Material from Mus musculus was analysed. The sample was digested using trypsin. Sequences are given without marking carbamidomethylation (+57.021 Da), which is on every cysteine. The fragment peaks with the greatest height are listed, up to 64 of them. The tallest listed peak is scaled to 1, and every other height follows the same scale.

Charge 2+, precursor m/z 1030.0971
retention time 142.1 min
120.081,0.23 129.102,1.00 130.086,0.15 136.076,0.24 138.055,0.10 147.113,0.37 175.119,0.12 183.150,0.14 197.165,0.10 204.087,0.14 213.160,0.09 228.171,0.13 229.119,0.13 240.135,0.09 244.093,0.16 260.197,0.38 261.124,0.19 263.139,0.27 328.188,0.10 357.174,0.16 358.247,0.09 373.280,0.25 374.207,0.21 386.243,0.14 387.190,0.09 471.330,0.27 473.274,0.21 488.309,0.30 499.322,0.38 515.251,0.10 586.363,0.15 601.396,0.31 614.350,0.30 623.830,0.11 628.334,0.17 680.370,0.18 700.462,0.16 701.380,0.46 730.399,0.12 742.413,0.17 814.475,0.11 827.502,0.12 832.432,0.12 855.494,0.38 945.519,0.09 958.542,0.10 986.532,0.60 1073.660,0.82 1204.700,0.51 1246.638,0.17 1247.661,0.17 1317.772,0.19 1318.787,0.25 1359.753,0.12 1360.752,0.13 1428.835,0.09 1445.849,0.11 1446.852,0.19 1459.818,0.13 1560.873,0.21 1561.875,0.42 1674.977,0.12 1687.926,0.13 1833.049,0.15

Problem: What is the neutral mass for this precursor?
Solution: 2058.180 Da = 2 × (m/z − 1.00728).

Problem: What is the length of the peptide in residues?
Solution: The peptide has 18 residues.

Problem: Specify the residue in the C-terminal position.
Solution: K, lysine.

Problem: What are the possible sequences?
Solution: KVSAIDQLMPYLVLDILK
Assignment confidence: 0.99
Other contenders: none found

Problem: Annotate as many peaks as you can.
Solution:
147.11	y1
260.20	y2
373.28	y3
488.31	y4
601.40	y5
700.46	y6
1073.66	y9
1204.70	y10
1317.77	y11
1445.85	y12
1560.87	y13
228.17	b2
386.24	b4
499.32	b5
614.35	b6
742.41	b7
855.49	b8
986.53	b9
1246.64	b11
623.83	b11++
1359.75	b12
680.37	b12++
129.10	y1-H2O
130.09	y1-NH3
1428.84	y12-NH3
358.25	a4
471.33	a5
827.50	a8
958.54	a9
213.16	int. LV
229.12	int. ID
244.09	int. DQ
261.12	int. PY
328.19	int. VLD
357.17	int. IDQ
374.21	int. PYL
387.19	int. SAID
473.27	int. PYLV
586.36	int. PYLVL
136.08	imm. Y
1318.79	y11 M+1
1360.75	b12 M+1

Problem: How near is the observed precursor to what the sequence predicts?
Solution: The computed m/z is 1030.0972; the error is therefore -0.1 ppm.

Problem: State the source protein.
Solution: Sodium-coupled monocarboxylate transporter 1 (Slc5a8, Q8BYF6), residues 315 to 332.